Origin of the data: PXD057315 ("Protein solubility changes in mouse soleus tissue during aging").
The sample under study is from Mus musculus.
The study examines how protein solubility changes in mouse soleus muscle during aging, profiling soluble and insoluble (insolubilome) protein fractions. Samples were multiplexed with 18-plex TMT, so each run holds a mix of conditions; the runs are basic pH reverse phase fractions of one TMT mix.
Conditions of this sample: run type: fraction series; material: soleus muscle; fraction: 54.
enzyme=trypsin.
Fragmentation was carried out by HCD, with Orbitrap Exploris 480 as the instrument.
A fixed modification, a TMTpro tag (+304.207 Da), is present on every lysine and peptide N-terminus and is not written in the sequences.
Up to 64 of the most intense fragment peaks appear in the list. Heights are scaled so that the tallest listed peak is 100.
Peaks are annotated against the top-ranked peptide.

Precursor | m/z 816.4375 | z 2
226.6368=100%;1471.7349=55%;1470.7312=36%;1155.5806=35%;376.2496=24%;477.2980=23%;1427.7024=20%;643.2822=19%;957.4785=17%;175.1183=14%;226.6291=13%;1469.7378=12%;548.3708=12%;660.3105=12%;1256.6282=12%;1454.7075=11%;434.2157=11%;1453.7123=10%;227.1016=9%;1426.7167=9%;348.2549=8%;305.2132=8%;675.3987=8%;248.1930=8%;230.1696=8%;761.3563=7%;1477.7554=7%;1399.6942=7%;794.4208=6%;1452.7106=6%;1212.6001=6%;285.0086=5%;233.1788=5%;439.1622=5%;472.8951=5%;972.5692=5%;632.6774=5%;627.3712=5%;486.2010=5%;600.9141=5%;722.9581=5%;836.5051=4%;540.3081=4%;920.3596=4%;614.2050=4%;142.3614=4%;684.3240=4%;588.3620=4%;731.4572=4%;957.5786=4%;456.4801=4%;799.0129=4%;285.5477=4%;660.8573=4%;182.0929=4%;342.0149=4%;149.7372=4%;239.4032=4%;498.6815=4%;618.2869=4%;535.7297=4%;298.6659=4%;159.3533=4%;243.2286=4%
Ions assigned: 1155.5806: y(10); 376.2496: b(1); 477.2980: b(2); 643.2822: y(5)-17; 957.4785: y(8); 175.1183: y(1); 660.3105: y(5); 1256.6282: y(11); 434.2157: y(3); 348.2549: a(1); 305.2132: cleaved tag; 675.3987: b(4); 761.3563: y(6); 972.5692: b(7); 486.2010: int(PEMQ)
Call: ATPTPVTPEMQR - 0.99
Formula: C64[13C]7H119N17[15N]2O22S
Monoisotopic mass: 1630.8673 Da
Explained intensity: 31%
Bond coverage: 7 of 11
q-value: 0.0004
Observed mass: 1630.860 Da